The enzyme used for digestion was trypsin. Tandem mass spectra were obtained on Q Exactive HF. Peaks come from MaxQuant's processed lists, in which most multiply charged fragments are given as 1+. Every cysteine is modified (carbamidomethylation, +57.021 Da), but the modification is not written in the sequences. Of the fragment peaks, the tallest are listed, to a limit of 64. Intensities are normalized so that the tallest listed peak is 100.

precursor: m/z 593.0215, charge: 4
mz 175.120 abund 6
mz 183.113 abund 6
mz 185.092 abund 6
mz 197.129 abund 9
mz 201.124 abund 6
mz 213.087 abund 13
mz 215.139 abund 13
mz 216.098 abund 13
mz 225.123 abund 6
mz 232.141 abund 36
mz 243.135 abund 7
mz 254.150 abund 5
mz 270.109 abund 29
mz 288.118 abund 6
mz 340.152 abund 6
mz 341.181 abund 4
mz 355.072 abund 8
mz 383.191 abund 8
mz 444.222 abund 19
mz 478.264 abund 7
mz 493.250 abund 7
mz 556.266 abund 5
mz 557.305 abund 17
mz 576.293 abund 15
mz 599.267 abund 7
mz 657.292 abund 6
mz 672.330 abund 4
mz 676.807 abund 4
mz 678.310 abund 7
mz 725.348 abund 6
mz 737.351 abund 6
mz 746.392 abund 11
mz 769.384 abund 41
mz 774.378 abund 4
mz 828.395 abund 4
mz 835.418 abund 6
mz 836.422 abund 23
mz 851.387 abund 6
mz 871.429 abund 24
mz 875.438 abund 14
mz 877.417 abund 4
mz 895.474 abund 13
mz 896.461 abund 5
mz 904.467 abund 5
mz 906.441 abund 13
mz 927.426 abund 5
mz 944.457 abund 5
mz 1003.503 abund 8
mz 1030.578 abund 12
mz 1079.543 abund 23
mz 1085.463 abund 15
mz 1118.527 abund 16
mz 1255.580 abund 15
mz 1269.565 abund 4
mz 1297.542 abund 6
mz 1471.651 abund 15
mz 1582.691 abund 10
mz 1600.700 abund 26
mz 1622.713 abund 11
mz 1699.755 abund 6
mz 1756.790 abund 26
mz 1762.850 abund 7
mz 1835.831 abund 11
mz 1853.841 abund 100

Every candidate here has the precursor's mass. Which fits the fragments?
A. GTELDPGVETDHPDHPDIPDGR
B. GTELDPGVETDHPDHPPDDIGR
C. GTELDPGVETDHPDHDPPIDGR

A, i.e. GTELDPGVETDHPDHPDIPDGR.

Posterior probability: 0.99
Interpreted peaks:
175.120: y1 +R
232.141: y2 +G
444.222: y4 +PD
557.305: y5 +I
672.330: y6 +D
906.441: y8 +HP
1118.527: y10 +PD
1255.580: y11 +H
1471.651: y13 +TD
1699.755: y15 +VE
1756.790: y16 +G
1853.841: y17 +P
927.426: y17^2+
288.118: b3 +GTE
769.384: b8
1600.700: b15
676.807: y12-H2O^2+
1835.831: y17-H2O
270.109: b3-H2O
383.191: b4-H2O
1582.691: b15-H2O
185.092: internal-DP-CO
213.087: internal-DP
215.139: internal-EL-CO
225.123: internal-EL-H2O
243.135: internal-EL
254.150: internal-PGV
599.267: internal-PGVETD